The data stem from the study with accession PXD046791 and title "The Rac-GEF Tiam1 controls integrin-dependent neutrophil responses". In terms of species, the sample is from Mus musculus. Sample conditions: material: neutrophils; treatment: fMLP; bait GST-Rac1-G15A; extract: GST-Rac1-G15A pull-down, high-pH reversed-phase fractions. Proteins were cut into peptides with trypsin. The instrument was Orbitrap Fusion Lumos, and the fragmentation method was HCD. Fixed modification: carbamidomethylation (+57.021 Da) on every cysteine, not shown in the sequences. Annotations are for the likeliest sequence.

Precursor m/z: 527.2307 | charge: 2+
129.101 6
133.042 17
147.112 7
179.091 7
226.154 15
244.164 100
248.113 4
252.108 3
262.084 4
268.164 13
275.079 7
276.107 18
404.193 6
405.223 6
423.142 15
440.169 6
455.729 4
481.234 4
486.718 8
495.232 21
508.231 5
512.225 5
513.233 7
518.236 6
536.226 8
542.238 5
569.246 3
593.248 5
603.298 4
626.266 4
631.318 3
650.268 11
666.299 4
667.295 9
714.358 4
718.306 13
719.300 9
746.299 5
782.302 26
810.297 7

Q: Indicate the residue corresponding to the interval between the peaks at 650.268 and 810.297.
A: The difference is 160.029, which corresponds to cysteine (C) with carbamidomethylation, residue mass 160.031.

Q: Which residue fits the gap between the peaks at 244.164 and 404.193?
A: Subtraction gives 160.029, which matches the residue mass of cysteine (C) with carbamidomethylation (160.031).

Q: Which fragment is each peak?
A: 129.10: y1-H2O; 133.04: immonium C(cam); 147.11: y1; 226.15: y2-H2O; 244.16: y2; 404.19: y3; 593.25: CERF internal; 650.27: b5; 782.30: a6; 810.30: b6

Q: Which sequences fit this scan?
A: GCERFCPK, confident, 98%